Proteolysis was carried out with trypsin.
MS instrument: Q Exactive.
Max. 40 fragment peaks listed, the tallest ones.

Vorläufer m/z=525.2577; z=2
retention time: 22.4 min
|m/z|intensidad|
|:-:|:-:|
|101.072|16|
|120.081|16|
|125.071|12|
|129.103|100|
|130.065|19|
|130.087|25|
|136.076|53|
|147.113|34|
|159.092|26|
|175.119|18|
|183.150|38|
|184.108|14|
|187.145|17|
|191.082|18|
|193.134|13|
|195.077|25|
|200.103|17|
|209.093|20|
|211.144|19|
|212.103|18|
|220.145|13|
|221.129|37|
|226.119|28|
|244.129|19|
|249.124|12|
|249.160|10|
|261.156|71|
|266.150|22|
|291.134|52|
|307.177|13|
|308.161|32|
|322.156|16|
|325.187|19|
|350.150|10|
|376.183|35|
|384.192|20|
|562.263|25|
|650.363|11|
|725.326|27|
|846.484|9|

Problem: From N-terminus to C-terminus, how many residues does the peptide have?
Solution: Length: 8 residues.

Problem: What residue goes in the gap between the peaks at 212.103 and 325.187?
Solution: The residue matching the gap of 113.084 is leucine or isoleucine (L/I), residue mass 113.084.

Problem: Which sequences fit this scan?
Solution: NPLYWDNK
How sure: 0.99

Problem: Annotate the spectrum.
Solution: 129.10 is y1-18, 261.16 is y2, 136.08 is Y immonium, 183.15 is internal PL-28, 376.18 is y3, 147.11 is y1, 308.16 is b3-17, 725.33 is y5, 159.09 is W immonium, 195.08 is b2-17, 130.09 is y1-17, 562.26 is y4, 244.13 is y2-17, 325.19 is b3, 211.14 is internal PL, 212.10 is b2, 322.16 is internal YW-28, 184.11 is a2, 307.18 is b3-18, 350.15 is internal YW